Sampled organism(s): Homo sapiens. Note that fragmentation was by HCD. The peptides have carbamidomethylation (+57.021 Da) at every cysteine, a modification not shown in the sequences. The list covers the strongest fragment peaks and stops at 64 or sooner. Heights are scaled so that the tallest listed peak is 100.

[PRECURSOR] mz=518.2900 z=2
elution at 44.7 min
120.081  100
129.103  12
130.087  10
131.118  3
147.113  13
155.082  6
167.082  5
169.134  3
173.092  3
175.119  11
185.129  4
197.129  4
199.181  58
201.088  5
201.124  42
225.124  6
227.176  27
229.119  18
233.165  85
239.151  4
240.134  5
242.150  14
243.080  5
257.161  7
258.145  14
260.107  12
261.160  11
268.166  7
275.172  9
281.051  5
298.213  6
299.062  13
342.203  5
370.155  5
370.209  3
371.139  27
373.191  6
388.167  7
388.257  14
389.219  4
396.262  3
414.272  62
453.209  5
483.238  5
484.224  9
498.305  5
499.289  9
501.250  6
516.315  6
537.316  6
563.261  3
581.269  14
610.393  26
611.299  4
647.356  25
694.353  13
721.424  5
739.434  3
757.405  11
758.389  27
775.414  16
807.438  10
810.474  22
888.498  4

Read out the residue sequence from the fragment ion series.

The precursor, m/z 518.2900 with charge state 2+, has neutral mass 1034.565 Da.

The y series is read from the C-terminus and starts from water plus a proton (19.018):
y1 147.113: +128.095 = K
y2 275.172: +128.059 = Q
y3 388.257: +113.085 = L/I
y4 516.315: +128.058 = Q
y5 647.356: +131.041 = M
y6 775.414: +128.058 = Q
y7 888.498: +113.084 = L/I
Delta (MH+ - last y): 147.07 = F

b ladder as read from the N-terminus, with a proton (1.007) as the base:
b2 261.160: +260.153 = perhaps F + L/I (order unknown)
b3 389.219: +128.059 = Q

Matched peptide: FLQMQLQK. Calculated mass: 1034.558 Da. The masses do not tell L from I, so that choice is not read from the ladders.

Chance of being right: 99%
Peak labels: [(147.113, "y1"), (275.172, "y2"), (388.257, "y3"), (516.315, "y4"), (647.356, "y5"), (775.414, "y6"), (888.498, "y7"), (261.160, "b2"), (389.219, "b3"), (129.103, "y1-18"), (130.087, "y1-17"), (257.161, "y2-18"), (258.145, "y2-17"), (498.305, "y4-18"), (499.289, "y4-17"), (758.389, "y6-17"), (233.165, "a2"), (370.209, "internal QLQ"), (373.191, "internal LQM"), (388.167, "internal QMQ"), (501.250, "internal LQMQ"), (120.081, "immonium F")]